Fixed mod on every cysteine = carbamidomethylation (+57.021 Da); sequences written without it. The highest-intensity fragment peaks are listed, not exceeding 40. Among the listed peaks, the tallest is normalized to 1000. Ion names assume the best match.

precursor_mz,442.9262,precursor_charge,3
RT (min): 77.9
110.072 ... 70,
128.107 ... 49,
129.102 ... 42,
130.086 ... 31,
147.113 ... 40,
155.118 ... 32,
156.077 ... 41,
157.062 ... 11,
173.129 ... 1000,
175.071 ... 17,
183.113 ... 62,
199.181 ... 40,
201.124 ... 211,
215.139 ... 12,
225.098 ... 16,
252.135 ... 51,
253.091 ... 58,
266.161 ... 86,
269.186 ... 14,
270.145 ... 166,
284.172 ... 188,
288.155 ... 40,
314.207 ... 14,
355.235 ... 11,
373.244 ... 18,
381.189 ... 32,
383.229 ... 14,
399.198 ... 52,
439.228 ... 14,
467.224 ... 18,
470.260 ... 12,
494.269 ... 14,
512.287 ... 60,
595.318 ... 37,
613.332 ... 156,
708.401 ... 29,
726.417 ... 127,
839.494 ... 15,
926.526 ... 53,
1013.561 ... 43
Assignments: y1+ = 147.11, y2+ = 284.17, y3+ = 399.20, y4+ = 512.29, y5+ = 613.33, y6+ = 726.42, y7+ = 839.49, y8+ = 926.53, y9+ = 1013.56, b2+ = 201.12, b3+ = 314.21, y1-H2O+ = 129.10, y1-NH3+ = 130.09, y2-H2O+ = 266.16, y3-H2O+ = 381.19, y4-H2O+ = 494.27, y5-H2O+ = 595.32, y6-H2O+ = 708.40, b2-H2O+ = 183.11, b4-H2O+ = 383.23, b5-H2O+ = 470.26, a2+ = 173.13, internal SS-H2O = 157.06, internal SS = 175.07, internal LT = 215.14, internal DH-CO = 225.10, internal DH = 253.09, internal LSS-H2O = 270.15, internal LSS = 288.16, internal TLDH = 467.22, imm H = 110.07
Rank 1: SLLSSLLTLDHK - 99%
Theoretical neutral mass: 1325.7555 Da; Matched intensity: 91%; Bonds covered: 10 of 11; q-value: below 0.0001; Observed mass: 1325.757 Da

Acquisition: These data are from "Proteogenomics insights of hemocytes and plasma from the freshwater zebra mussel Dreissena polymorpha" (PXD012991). organism=Dreissena polymorpha. Digestion: trypsin. Measurements were performed with Q Exactive as the instrument.